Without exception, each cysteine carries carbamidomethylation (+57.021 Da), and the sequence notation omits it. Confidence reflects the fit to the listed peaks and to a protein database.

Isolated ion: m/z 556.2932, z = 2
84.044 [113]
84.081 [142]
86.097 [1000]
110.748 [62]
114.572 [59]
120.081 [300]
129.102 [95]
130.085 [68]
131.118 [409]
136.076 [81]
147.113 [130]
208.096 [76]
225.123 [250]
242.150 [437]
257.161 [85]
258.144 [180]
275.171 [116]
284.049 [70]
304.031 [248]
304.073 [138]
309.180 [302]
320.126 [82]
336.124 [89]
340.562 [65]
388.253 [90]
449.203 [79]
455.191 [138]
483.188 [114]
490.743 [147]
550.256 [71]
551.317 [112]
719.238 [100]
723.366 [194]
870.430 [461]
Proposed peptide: LQFGDYIQK (99%)
Molecular formula: C52H78N12O15 | Monoisotopic mass: 1110.5710 Da | Share of listed intensity explained: 70% | Cleavages seen: 6 of 8 | Protein's organism: Toxoplasma gondii | Neutral mass: 1110.572 Da | Residues the ladder does not order: L1-Q2, G4-D5
Fragment assignments: 84.044 -> Imm-Q-NH3 | 84.081 -> Imm-K-NH3 | 86.097 -> Imm-L/I | 120.081 -> Imm-F | 129.102 -> y(1)-H2O | 130.085 -> y(1)-NH3 | 136.076 -> Imm-Y | 147.113 -> y(1) | 225.123 -> b(2)-NH3 | 242.150 -> b(2) | 257.161 -> y(2)-H2O | 258.144 -> y(2)-NH3 | 275.171 -> y(2) | 320.126 -> int. FGD | 388.253 -> y(3) | 449.203 -> int. GDYI | 483.188 -> int. FGDY | 490.743 -> y(8)-H2O(2+) | 551.317 -> y(4) | 723.366 -> y(6) | 870.430 -> y(7)

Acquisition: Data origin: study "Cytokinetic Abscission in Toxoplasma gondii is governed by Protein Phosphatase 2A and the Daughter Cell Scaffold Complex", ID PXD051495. Source species: Toxoplasma gondii. Protein digestion was performed with trypsin. The data come from Q Exactive HF.